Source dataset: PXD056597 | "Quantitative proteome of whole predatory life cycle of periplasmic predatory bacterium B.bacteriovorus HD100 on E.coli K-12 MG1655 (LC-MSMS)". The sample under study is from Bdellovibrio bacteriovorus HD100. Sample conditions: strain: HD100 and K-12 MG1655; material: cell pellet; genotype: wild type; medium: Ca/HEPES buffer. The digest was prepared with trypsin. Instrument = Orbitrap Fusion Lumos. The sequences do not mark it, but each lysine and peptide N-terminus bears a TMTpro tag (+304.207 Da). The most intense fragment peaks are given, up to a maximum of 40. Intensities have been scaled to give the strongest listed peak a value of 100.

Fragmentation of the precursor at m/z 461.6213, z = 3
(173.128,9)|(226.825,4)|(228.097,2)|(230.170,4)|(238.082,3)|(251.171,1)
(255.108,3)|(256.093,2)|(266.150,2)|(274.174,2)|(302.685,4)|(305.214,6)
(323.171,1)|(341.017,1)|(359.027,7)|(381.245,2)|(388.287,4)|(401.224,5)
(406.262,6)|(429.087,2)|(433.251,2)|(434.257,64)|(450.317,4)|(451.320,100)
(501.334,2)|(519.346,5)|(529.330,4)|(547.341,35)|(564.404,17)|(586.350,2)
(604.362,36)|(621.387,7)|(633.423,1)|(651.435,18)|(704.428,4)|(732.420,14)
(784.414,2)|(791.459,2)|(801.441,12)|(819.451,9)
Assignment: EIGQSIK
Certainty: 99%
Runners-up: nothing close
Formula: C49[13C]14H109N11[15N]4O18
Calculated monoisotopic mass: 1381.8426 Da
Error: -0.4 ppm
Cleavages seen: 6 of 6
Residues whose order the peaks leave open: none
Fragment annotation: cleaved tag at 305.214, y4-H2O²⁺ at 381.245, a1 at 406.262, b1 at 434.257, y1 at 451.320, a2 at 519.346, b2-H2O at 529.330, b2 at 547.341, y2 at 564.404, b3-H2O at 586.350, b3 at 604.362, y3-H2O at 633.423, y3 at 651.435, a4 at 704.428, b4 at 732.420, a5 at 791.459, b5-H2O at 801.441, b5 at 819.451